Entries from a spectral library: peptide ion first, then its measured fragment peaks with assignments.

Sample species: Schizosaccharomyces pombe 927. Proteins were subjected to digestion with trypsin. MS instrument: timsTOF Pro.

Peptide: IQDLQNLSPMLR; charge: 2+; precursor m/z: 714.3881
-----
mz: 216.097 int: 4
mz: 227.062 int: 4
mz: 242.148 int: 5 id: b2
mz: 312.153 int: 4
mz: 339.165 int: 4 id: b3-H2O
mz: 341.217 int: 5
mz: 357.174 int: 34 id: b3
mz: 416.174 int: 4
mz: 431.234 int: 4
mz: 442.268 int: 12 id: a4
mz: 457.270 int: 4
mz: 468.209 int: 9
mz: 470.255 int: 30 id: b4
mz: 471.219 int: 9 id: internal DLQN
mz: 471.268 int: 4
mz: 471.744 int: 5
mz: 485.233 int: 8 id: internal QDLQ
mz: 499.268 int: 9 id: y4-NH3
mz: 505.705 int: 4
mz: 516.297 int: 79 id: y4
mz: 516.318 int: 9
mz: 542.296 int: 5
mz: 552.012 int: 4
mz: 581.288 int: 5 id: b5-NH3
mz: 586.310 int: 9 id: y5-NH3
mz: 598.324 int: 8 id: b5
mz: 600.297 int: 4
mz: 603.312 int: 11
mz: 603.330 int: 100 id: y5
mz: 640.829 int: 5
mz: 641.322 int: 4
mz: 648.838 int: 8 id: y11-H2O^2+
mz: 648.857 int: 4
mz: 649.342 int: 12 id: y11-NH3^2+
mz: 657.851 int: 4 id: y11^2+
mz: 677.327 int: 4
mz: 680.367 int: 6
mz: 686.401 int: 4
mz: 691.878 int: 5
mz: 695.339 int: 14 id: b6-NH3
mz: 696.864 int: 8
mz: 697.349 int: 13
mz: 705.878 int: 9 id: precursor-NH3^2+
mz: 712.368 int: 15 id: b6
mz: 716.409 int: 37 id: y6
mz: 764.419 int: 4
mz: 800.406 int: 6
mz: 800.446 int: 7
mz: 813.434 int: 7 id: y7-NH3
mz: 825.448 int: 19 id: b7
mz: 830.455 int: 70 id: y7
mz: 830.496 int: 5
mz: 896.456 int: 4
mz: 912.474 int: 8 id: b8
mz: 941.495 int: 7 id: y8-NH3
mz: 958.517 int: 54 id: y8
mz: 958.546 int: 4
mz: 969.484 int: 19
mz: 1071.606 int: 6 id: y9
mz: 1072.596 int: 8
mz: 1073.616 int: 4
mz: 1186.622 int: 22 id: y10
mz: 1187.628 int: 24 id: y10 isotope
mz: 1365.714 int: 8
-----
Conf.: very strong, 99%

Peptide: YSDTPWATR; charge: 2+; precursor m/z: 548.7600
-----
mz: 258.152 int: 6 id: y2-H2O
mz: 259.144 int: 5 id: y2-NH3
mz: 300.117 int: 7
mz: 315.673 int: 4 id: y5^2+
mz: 316.164 int: 4
mz: 345.164 int: 4
mz: 347.205 int: 9 id: y3
mz: 348.115 int: 6 id: b3-H2O
mz: 353.212 int: 5
mz: 356.182 int: 7
mz: 366.124 int: 8 id: b3
mz: 385.189 int: 4
mz: 413.141 int: 6
mz: 414.704 int: 4 id: y7-H2O^2+
mz: 415.149 int: 5
mz: 443.229 int: 7
mz: 450.645 int: 4
mz: 456.234 int: 17
mz: 467.171 int: 14 id: b4
mz: 467.186 int: 6
mz: 470.166 int: 9
mz: 484.722 int: 7
mz: 493.731 int: 5
mz: 498.244 int: 5
mz: 499.254 int: 5
mz: 502.280 int: 5
mz: 510.268 int: 5
mz: 513.748 int: 7
mz: 527.188 int: 15
mz: 527.235 int: 9
mz: 531.233 int: 5
mz: 533.286 int: 5 id: y4
mz: 533.302 int: 7
mz: 534.290 int: 8
mz: 537.276 int: 24
mz: 540.214 int: 8
mz: 540.250 int: 4 id: precursor-NH3^2+
mz: 570.304 int: 5
mz: 573.358 int: 5
mz: 582.826 int: 6
mz: 599.230 int: 6
mz: 602.308 int: 6
mz: 607.810 int: 7
mz: 626.627 int: 5
mz: 629.345 int: 7
mz: 630.333 int: 100 id: y5
mz: 648.321 int: 5
mz: 666.323 int: 24
mz: 691.387 int: 6
mz: 693.296 int: 8
mz: 701.333 int: 4
mz: 707.291 int: 5
mz: 728.341 int: 6
mz: 731.376 int: 8 id: y6
mz: 732.382 int: 15
mz: 767.406 int: 6
mz: 779.403 int: 17
mz: 846.407 int: 51 id: y7
mz: 847.468 int: 4
mz: 867.440 int: 4
mz: 880.445 int: 33
mz: 915.422 int: 5 id: y8-H2O
mz: 933.440 int: 51 id: y8
mz: 933.470 int: 11
-----
Conf.: very strong, 99%